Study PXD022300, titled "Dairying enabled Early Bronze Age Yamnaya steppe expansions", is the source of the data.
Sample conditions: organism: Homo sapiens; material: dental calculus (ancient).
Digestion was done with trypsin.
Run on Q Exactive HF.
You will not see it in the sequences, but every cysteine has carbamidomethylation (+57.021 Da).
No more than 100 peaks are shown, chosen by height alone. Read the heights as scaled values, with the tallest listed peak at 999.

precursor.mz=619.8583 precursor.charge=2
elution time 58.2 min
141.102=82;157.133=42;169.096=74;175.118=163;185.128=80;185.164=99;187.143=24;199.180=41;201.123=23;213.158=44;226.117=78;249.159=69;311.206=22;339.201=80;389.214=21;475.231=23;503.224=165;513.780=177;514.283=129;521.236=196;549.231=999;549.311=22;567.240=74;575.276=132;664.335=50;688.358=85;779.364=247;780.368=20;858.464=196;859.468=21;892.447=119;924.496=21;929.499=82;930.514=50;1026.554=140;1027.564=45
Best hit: VLPAGLIADVDR
Probability correct: 0.99
Alternative assignments: nothing close
Modified residues: none; Formula: C55H95N15O17; Mass error: -0.8 ppm; Share of listed intensity explained: 38%; Bonds covered: 7 of 11; Residues the ladder does not order: V1-L2, G5-L6, A8-D9, V10-D11
Peak annotations: 175.118: y1 | 185.164: a2 | 213.158: b2 | 226.117: internal PAG | 339.201: internal LPAG | 389.214: y3 | 513.780: y10^2 | 514.283: y10^2 iso1 | 575.276: y5 | 688.358: y6 | 858.464: y8 | 859.468: y8 iso1 | 929.499: y9 | 1026.554: y10 | 1027.564: y10 iso1